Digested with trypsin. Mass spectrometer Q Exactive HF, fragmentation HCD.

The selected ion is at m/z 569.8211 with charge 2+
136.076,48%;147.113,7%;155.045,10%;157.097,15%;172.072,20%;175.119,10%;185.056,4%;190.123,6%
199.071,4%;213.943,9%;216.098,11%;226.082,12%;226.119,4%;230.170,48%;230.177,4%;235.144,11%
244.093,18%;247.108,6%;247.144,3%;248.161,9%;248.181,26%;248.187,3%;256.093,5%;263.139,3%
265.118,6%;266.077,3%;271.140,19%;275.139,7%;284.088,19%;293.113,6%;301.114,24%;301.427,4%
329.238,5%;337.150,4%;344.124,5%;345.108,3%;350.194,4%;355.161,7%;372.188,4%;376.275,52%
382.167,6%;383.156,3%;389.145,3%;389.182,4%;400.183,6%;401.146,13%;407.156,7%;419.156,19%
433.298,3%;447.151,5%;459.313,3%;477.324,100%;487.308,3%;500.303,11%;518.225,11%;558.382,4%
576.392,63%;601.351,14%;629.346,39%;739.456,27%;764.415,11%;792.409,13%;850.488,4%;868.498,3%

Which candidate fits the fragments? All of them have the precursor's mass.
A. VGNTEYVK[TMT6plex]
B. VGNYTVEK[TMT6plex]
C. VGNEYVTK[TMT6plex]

Candidate C, VGNEYVTK[TMT6plex].

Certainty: 99%
Ion assignments: {"imm. Y": 136.076, "b2": 157.097, "internal-GN": 172.072, "internal-NE-CO": 216.098, "internal-NE-H2O": 226.082, "whole tag": 230.170, "internal-YV-CO": 235.144, "internal-NE": 244.093, "internal-YV": 263.139, "internal-EY-CO": 265.118, "b3": 271.140, "internal-EY": 293.113, "internal-GNE": 301.114, "a4": 372.188, "y1": 376.275, "b4-NH3": 383.156, "internal-NEY-H2O": 389.145, "b4": 400.183, "internal-NEY": 407.156, "y2-H2O": 459.313, "y2": 477.324, "y3-H2O": 558.382, "y3": 576.392, "y4": 739.456, "y5-H2O": 850.488, "y5": 868.498}